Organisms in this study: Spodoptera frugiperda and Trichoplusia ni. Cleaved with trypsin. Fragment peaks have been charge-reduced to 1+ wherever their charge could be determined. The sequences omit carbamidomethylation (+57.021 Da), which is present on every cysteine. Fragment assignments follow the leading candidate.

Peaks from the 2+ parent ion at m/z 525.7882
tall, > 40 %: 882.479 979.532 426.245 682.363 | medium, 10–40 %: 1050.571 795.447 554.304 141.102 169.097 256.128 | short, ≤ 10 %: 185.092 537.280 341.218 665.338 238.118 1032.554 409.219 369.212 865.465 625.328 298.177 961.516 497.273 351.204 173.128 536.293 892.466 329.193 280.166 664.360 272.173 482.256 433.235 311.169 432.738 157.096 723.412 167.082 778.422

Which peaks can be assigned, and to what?
y(8) (882.479) | y(9) (979.532) | y(4) (426.245) | y(6) (682.363) | p (1050.571) | y(7) (795.447) | y(5) (554.304) | a(2) (141.102) | b(2) (169.097) | b(3) (256.128) | int(PS) (185.092) | y(5)-NH3 (537.280) | a(4) (341.218) | y(6)-NH3 (665.338) | b(3)-H2O (238.118) | y(4)-NH3 (409.219) | b(4) (369.212) | b(6) (625.328) | int(PSL) (298.177) | y(9)-H2O (961.516) | b(5) (497.273) | b(4)-H2O (351.204) | y(3) (329.193) | int(PSL-H2O) (280.166) | y(2) (272.173) | y(8)-H2O²⁺ (432.738) | int(PS-CO) (157.096) | int(PS-H2O) (167.082) | y(7)-NH3 (778.422)

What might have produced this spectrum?
APSLQQPGPR (99%)

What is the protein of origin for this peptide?
Fibronectin type-III domain-containing protein 3a isoform X1 (LOC113501482, A0A7E5WE53, Trichoplusia ni), residues 1081 to 1090.

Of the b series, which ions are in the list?
b2, b3, b4, b5 and b6.

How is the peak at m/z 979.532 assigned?
Ion: y(9). m/z: 979.532. Corresponds to the last 9 residues (PSLQQPGPR), charge 1+.